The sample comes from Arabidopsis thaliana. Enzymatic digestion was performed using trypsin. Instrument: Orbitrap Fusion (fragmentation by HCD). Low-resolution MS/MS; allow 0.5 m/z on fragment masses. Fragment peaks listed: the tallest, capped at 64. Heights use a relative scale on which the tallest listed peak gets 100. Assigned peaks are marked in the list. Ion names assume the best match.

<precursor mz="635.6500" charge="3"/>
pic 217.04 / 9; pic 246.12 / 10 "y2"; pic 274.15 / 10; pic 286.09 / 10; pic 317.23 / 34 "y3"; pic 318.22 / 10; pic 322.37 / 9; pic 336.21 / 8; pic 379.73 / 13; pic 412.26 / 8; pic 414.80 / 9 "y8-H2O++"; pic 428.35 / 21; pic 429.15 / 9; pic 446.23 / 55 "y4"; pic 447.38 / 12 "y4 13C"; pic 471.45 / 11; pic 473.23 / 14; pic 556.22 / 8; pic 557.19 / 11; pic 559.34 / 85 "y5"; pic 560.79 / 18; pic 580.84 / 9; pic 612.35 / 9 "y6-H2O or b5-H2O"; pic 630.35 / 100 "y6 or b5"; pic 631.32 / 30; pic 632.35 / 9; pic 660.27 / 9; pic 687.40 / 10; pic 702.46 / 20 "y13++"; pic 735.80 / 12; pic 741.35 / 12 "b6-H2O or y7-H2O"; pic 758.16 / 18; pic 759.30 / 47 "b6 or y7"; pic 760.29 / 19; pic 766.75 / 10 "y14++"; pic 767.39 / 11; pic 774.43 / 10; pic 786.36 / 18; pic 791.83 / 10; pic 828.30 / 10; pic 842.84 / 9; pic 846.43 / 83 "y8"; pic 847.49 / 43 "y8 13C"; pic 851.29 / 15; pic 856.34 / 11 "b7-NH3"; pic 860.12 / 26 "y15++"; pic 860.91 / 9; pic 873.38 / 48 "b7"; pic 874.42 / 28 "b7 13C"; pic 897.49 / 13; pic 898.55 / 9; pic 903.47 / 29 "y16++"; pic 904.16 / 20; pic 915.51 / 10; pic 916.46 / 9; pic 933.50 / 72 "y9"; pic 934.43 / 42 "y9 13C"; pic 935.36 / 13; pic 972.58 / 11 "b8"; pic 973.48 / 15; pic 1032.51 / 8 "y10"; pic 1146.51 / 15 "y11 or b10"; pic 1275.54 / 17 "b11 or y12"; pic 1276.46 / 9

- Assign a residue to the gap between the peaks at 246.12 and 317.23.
  A residue mass of 71.04, that of alanine (A), matches the observed gap of 71.11.

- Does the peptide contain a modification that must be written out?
  No, nothing to report.

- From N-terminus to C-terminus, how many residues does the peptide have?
  The peptide has 17 residues.

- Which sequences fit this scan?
  VSWEKENVSSEALEAAR (0.99)

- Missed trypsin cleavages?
  missed=1; after K5.